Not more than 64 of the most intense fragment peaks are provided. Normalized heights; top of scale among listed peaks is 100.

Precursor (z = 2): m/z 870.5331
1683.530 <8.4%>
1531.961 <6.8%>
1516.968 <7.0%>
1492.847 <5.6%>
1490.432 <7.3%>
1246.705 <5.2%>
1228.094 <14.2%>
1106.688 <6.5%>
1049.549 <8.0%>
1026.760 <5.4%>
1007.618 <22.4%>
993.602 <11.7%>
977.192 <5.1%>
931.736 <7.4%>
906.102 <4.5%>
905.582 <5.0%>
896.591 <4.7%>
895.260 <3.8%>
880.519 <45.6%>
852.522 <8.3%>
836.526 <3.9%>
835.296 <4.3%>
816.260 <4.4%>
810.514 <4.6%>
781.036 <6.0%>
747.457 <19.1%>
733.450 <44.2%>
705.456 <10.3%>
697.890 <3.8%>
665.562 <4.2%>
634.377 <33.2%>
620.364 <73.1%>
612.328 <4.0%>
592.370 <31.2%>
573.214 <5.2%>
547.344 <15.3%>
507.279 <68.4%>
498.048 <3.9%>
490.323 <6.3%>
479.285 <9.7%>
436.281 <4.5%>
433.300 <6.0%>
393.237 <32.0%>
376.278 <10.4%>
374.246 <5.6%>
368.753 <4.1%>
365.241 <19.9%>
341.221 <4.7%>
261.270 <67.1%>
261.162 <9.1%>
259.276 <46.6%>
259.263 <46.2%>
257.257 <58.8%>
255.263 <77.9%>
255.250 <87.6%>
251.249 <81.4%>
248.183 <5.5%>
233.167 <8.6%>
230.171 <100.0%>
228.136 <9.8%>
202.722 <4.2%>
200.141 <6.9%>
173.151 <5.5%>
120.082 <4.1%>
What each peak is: y1 +K[+229.1629] 376.278; y2 +G 433.300; y3 +G 490.323; y4 +G 547.344; y5 +S 634.377; y6 +L 747.457; y8 +FL 1007.618; b1 +[+229.1629]-Y 393.237; b2 +N 507.279; b3 +L 620.364; b4 +I 733.450; b5 +F 880.519; b6 +L 993.602; b7 +L 1106.688; a1 365.241; a2 479.285; a3 592.370; a4 705.456; a5 852.522; internal NLI 341.221; internal LIF 374.246; immonium F 120.082; intact tag 230.171
Peptide call: [+229.1629]-YNLIFLLSGGGK[+229.1629]
Estimated probability: 99%
Mods: a TMT 6/10/11-plex tag on the N-terminus and a TMT 6/10/11-plex tag on K12 | Formula: C77[13C]8H136N16[15N]2O20 | Calculated monoisotopic mass: 1739.0387 Da | Precursor mass error: +7.4 ppm | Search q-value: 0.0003 | Protein match: Nicalin (MGAL_10B066072, A0A8B6BPE2) | Residues: 275-286 | Observed mass: 1739.052 Da | Residues the ladder does not order: none

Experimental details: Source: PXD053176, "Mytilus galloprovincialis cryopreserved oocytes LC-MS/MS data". The sample is from Mytilus galloprovincialis. Sample conditions: material: oocytes; multiplexed conditions: seawater control, DMSO 1.5 M, ethylene glycol 1.5 M, each cryoprotectant with flash freezing or monitored slow freezing; fraction: 8. The peptides result from digestion with trypsin. Analysis was carried out on LTQ Orbitrap Elite.